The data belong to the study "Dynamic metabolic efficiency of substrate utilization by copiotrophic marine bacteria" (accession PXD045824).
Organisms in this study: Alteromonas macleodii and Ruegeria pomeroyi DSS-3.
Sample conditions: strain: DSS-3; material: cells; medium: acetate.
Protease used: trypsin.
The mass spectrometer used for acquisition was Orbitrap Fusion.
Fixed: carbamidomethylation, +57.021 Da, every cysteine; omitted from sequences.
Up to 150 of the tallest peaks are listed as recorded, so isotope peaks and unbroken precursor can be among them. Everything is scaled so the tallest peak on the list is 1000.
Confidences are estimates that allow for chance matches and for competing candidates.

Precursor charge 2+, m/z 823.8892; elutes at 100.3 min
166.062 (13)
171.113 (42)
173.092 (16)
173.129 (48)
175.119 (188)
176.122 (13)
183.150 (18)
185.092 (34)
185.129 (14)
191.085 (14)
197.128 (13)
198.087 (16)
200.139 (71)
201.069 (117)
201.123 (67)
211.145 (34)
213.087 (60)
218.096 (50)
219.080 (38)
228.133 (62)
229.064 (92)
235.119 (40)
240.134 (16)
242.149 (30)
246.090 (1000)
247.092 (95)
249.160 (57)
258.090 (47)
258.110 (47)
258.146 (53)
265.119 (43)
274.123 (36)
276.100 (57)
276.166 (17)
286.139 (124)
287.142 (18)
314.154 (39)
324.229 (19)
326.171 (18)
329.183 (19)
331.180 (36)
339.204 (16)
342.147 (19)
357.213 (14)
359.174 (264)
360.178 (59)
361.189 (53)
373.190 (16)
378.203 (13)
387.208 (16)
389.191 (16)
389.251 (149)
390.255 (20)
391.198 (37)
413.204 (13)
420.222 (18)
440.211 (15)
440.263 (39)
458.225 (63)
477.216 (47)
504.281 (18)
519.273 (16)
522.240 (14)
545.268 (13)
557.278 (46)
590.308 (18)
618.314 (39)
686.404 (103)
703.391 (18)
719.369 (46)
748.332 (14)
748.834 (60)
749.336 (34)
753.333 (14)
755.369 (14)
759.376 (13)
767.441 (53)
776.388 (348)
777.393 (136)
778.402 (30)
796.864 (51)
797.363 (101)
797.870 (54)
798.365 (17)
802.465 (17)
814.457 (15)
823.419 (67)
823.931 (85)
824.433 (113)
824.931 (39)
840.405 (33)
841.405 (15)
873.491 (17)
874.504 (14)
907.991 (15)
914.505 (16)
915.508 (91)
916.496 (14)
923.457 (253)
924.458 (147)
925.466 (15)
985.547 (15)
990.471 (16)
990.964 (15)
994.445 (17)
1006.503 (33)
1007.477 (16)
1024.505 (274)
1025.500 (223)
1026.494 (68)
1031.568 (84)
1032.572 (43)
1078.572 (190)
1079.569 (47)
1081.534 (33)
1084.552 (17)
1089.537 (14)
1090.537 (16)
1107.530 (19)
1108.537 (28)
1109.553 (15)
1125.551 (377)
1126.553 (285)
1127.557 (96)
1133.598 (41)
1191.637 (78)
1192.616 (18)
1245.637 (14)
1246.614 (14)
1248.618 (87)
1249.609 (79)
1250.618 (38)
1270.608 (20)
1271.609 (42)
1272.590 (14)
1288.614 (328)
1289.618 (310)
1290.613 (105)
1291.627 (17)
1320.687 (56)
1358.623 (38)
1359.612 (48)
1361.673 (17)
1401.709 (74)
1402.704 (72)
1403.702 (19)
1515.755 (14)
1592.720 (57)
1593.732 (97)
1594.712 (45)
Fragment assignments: 246.090 b2, 1125.551 y10, 776.388 y7, 1288.614 y11, 1289.618 y11 M+1, 1126.553 y10 M+1, 1024.505 y9, 359.174 b3, 923.457 y8, 1025.500 y9 M+1, 175.119 y1, 389.251 y3, 924.458 y8 M+1, 777.393 y7 M+1, 1290.613 y11 M+2, 1127.557 y10 M+2, 247.092 b2 M+1, 229.064 b2-NH3, 1401.709 y12, 1402.704 y12 M+1, 200.139 int(NI-CO), 228.133 int(NI), 360.178 b3 M+1, 218.096 a2, 719.369 y6, 265.119 int(YT), 618.314 y5, 391.198 int(NIY), 331.180 a3, 1006.503 y9-H2O, 778.402 y7 M+2, 390.255 y3 M+1, 1270.608 y11-H2O, 1403.702 y12 M+2, 342.147 b3-NH3, 504.281 y4, 1291.627 y11 M+3, 276.166 y2, 1007.477 y9-NH3, 925.466 y8 M+2, 522.240 b4, 378.203 int(IYT), 176.122 y1 M+1
Best candidate: MNIYTTFGTNDLTR
Probability correct: 0.90
Mods: none; Formula: C71H111N19O24S; Monoisotopic mass: 1645.7770 Da; Matched intensity: 57%; Bonds covered: 12 of 13; Protein match: Glyoxalase/fosfomycin resistance/dioxygenase domain-containing protein (SPO0922, Q5LUY0); Organism: Ruegeria pomeroyi; Precursor neutral mass: 1645.764 Da; Stretches of unproven order: M1-N2
Looks chimeric with: MSGLVCLLPHGFEGQGPEHSSAR, 3+, precursor 822.73. Ions: 219.080 b2, 276.100 b3, 420.222 y4, 557.278 y5, 1592.720 y15